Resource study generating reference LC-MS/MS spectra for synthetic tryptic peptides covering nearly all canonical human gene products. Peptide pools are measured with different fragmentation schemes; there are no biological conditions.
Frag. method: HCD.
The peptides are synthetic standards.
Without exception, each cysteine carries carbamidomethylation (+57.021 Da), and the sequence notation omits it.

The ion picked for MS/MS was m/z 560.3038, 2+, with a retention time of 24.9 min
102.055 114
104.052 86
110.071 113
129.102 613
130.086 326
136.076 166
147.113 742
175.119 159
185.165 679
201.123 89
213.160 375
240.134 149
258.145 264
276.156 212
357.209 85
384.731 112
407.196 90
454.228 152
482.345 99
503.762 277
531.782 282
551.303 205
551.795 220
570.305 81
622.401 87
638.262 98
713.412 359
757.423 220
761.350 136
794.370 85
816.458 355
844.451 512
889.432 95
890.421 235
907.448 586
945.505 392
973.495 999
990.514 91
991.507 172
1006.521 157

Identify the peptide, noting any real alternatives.
LVLRACMEK (99%)

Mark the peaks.
  147.113 y1
  276.156 y2
  407.196 y3
  638.262 y5
  794.370 y6
  907.448 y7
  454.228 y7²⁺
  1006.521 y8
  503.762 y8²⁺
  213.160 b2
  482.345 b4
  713.412 b6
  357.209 b6²⁺
  844.451 b7
  973.495 b8
  129.102 y1-H2O
  130.086 y1-NH3
  258.145 y2-H2O
  889.432 y7-H2O
  890.421 y7-NH3
  185.165 a2
  816.458 a7
  945.505 a8
  551.303 p-H2O²⁺
  551.795 p-NH3²⁺
  102.055 E immonium
  104.052 M immonium

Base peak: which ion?
The peak at m/z 973.495 is assigned to b8, which represents the first 8 residues (LVLRACME), charge 1+.

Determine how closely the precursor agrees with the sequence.
A theoretical m/z of 560.3043 puts the error at -0.9 ppm.